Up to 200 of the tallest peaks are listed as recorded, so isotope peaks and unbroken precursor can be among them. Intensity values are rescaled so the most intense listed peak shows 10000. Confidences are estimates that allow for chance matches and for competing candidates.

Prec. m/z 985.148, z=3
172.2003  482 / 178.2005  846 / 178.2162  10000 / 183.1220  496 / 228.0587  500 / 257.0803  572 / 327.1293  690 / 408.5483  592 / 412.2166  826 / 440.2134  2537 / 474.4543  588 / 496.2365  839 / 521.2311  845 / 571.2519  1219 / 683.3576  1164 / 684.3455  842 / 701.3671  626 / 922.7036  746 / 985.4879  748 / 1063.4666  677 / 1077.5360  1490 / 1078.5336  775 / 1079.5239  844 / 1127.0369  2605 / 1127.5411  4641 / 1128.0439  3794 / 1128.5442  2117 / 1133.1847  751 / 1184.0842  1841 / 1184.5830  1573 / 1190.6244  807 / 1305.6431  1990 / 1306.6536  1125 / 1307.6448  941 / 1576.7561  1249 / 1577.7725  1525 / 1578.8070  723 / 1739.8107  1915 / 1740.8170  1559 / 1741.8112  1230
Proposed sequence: QTNLMLPESTVYGDVDLSNK[GG]INEMK
How sure: good, 90%
Close rivals: none close
Modified residues: a diglycine remnant of ubiquitin on K20 | Formula: C125H205N33O45S2 | Theoretical neutral mass: 2952.4209 Da | Matched intensity: 59% | Bonds covered: 7 of 24 | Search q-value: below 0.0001 | Protein match: Roundabout homolog 1 (ROBO1, Q9Y6N7) | Precursor neutral mass: 2952.422 Da | Order not fixed by the main ion series: Q1-L6, P7-V11, G13-V15, S18-I21, N22-K25
Fragment ions:
327.1293 → b3-17
440.2134 → b4-17
521.2311 → y4
571.2519 → b5-17
683.3576 → b6-18
684.3455 → b6-17
701.3671 → b6
1077.5360 → y8
1078.5336 → y8+i
1127.0369 → y19(2+)
1127.5411 → y19(2+)+i
1128.0439 → y19(2+)+2i
1128.5442 → y19(2+)+3i
1190.6244 → y9
1305.6431 → y10
1306.6536 → y10+i
1576.7561 → y13
1577.7725 → y13+i
1739.8107 → y14
1740.8170 → y14+i
1741.8112 → y14+2i

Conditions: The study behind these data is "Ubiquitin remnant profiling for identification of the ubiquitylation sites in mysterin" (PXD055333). Sample source (organism): Homo sapiens. Conditions of this sample: strain: HEK293T; material: cells; extract: K-ε-GG ubiquitin remnant peptide enrichment. The enzyme used for digestion was trypsin. Tandem mass spectra were obtained on Orbitrap Fusion Lumos by means of HCD fragmentation.